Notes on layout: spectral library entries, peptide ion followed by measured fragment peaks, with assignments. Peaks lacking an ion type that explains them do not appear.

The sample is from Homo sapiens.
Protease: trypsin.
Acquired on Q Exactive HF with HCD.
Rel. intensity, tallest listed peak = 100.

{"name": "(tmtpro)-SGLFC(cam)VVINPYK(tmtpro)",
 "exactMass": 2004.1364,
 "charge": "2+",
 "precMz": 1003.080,
 "mz_values": [120.081, 136.076, 260.107, 305.215, 359.175, 364.252, 392.247, 407.176, 449.269, 451.321, 534.358, 562.353, 614.385, 681.427, 693.427, 709.422, 711.437, 807.468, 808.456, 825.481, 841.458, 869.453, 938.565, 940.527, 968.522, 994.568, 1037.635, 1039.596, 1067.590, 1136.707, 1152.680, 1180.675, 1266.727, 1294.718, 1443.791],
 "intensity_values": [2.0, 2.2, 1.9, 19.4, 2.6, 3.1, 19.1, 2.9, 14.4, 49.2, 14.1, 33.4, 9.4, 6.6, 3.3, 27.4, 100.0, 2.5, 5.8, 42.5, 10.5, 41.1, 17.5, 12.3, 49.8, 3.3, 10.4, 6.4, 57.1, 3.1, 2.5, 26.4, 3.2, 19.9, 1.9],
 "annotation": ["F immonium", "Y immonium", "int(C(cam)V)", "tag ion", "int(C(cam)VV)", "a1+", "b1+", "int(FC(cam)V)", "b2+", "y1+", "a3+", "b3+", "y2+", "a4+", "y3-H2O+", "b4+", "y3+", "y4-H2O+", "y4-NH3+", "y4+", "a5+", "b5+", "y5+", "a6+", "b6+", "prec-NH3++", "y6+", "a7+", "b7+", "y7+", "a8+", "b8+", "a9+", "b9+", "y9+"]}
Estimated confidence: 0.99

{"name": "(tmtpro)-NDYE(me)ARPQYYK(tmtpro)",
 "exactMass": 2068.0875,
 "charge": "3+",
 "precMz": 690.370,
 "mz_values": [112.088, 136.076, 305.215, 419.258, 451.320, 534.285, 614.384, 697.349, 768.418, 768.916, 777.448, 840.406, 911.451, 1002.559, 1050.519],
 "intensity_values": [11.2, 42.6, 42.3, 23.6, 65.2, 100.0, 36.4, 44.8, 34.1, 45.7, 28.5, 34.9, 20.2, 53.4, 29.7],
 "annotation": ["R-NH3 immonium", "Y immonium", "tag ion", "b1+", "y1+", "b2+", "y2+", "b3+", "y9++", "y9++ isotope", "y3+", "b4+", "b5+", "y5+", "b6-NH3+"]}
Estimated confidence: 0.90

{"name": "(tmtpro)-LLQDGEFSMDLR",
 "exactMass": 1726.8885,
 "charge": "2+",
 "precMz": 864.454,
 "mz_values": [120.081, 158.093, 175.119, 271.177, 288.203, 305.215, 334.107, 386.203, 390.304, 403.231, 418.299, 481.176, 517.245, 531.383, 621.303, 659.442, 768.374, 774.469, 831.492, 855.448, 932.534, 954.437, 960.535, 1069.464, 1107.600, 1197.533, 1310.604, 1440.701],
 "intensity_values": [4.4, 3.1, 21.2, 5.1, 100.0, 12.6, 2.1, 1.8, 13.7, 2.1, 33.0, 1.5, 1.5, 13.7, 2.2, 6.1, 8.4, 13.8, 2.3, 2.2, 1.7, 35.5, 7.1, 4.6, 3.6, 4.1, 10.0, 10.1],
 "annotation": ["F immonium", "y1-NH3+", "y1+", "y2-NH3+", "y2+", "tag ion", "int(SMD)", "y3-NH3+", "a1+", "y3+", "b1+", "int(FSMD)", "y4-NH3+", "b2+", "y5+", "b3+", "y6+", "b4+", "b5+", "prec-H2O++", "a6+", "y8+", "b6+", "y9+", "b7+", "y10+", "y11+", "b10+"]}
Estimated confidence: 0.99

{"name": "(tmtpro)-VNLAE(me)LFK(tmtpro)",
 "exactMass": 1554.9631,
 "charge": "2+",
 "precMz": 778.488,
 "mz_values": [215.103, 228.134, 299.172, 305.215, 376.288, 404.283, 442.231, 451.321, 490.332, 518.326, 598.390, 603.415, 631.411, 674.453, 702.448, 711.474, 817.509, 845.505, 854.532, 925.570, 930.598, 958.591, 1038.655, 1105.664, 1152.699],
 "intensity_values": [4.0, 6.9, 5.5, 56.1, 33.6, 66.8, 6.4, 100.0, 5.3, 46.8, 47.3, 18.0, 45.6, 5.9, 56.3, 48.8, 6.1, 66.0, 26.6, 23.9, 5.7, 38.4, 10.2, 20.6, 20.0],
 "annotation": ["int(AE(me))", "int(NL)", "int(NLA)", "tag ion", "a1+", "b1+", "int(NLAE(me))", "y1+", "a2+", "b2+", "y2+", "a3+", "b3+", "a4+", "b4+", "y3+", "a5+", "b5+", "y4+", "y5+", "a6+", "b6+", "y6+", "b7+", "y7+"]}
Estimated confidence: 0.90

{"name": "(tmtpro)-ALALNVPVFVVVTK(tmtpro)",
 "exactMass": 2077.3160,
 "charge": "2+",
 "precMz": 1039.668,
 "mz_values": [169.134, 197.129, 219.149, 247.145, 299.173, 305.215, 344.197, 346.213, 348.258, 376.252, 398.242, 443.265, 451.320, 461.341, 489.336, 532.379, 542.335, 552.368, 560.373, 641.404, 645.462, 651.438, 673.458, 750.506, 759.505, 786.501, 787.501, 849.575, 858.574, 886.570, 996.642, 1082.690, 1095.708, 1174.752, 1192.765, 1229.765, 1291.829, 1328.828, 1405.877, 1427.901, 1518.958, 1589.989],
 "intensity_values": [4.7, 10.3, 2.0, 2.3, 1.9, 13.7, 17.7, 3.0, 9.5, 47.7, 2.3, 18.7, 37.2, 5.6, 45.9, 5.4, 15.4, 50.5, 61.2, 6.8, 5.7, 42.8, 39.3, 26.0, 9.3, 4.3, 100.0, 11.8, 15.1, 97.9, 11.4, 7.8, 2.7, 2.3, 53.5, 5.4, 4.6, 6.0, 5.3, 3.4, 2.1, 2.0],
 "annotation": ["int(VP-CO)", "int(VP)", "int(VF-CO)", "int(VF)", "int(ALN)", "tag ion", "int(PVF)", "int(VFV)", "a1+", "b1+", "int(ALNV)", "int(VPVF)", "y1+", "a2+", "b2+", "a3+", "int(PVFVV)", "y2+", "b3+", "int(PVFVVV)", "a4+", "y3+", "b4+", "y4+", "a5+", "y12-H2O++", "b5+", "y5+", "a6+", "b6+", "y6+", "b8+", "y7+", "y8-H2O+", "y8+", "b9+", "y9+", "b10+", "y10+", "b11+", "y11+", "y12+"]}
Estimated confidence: 0.99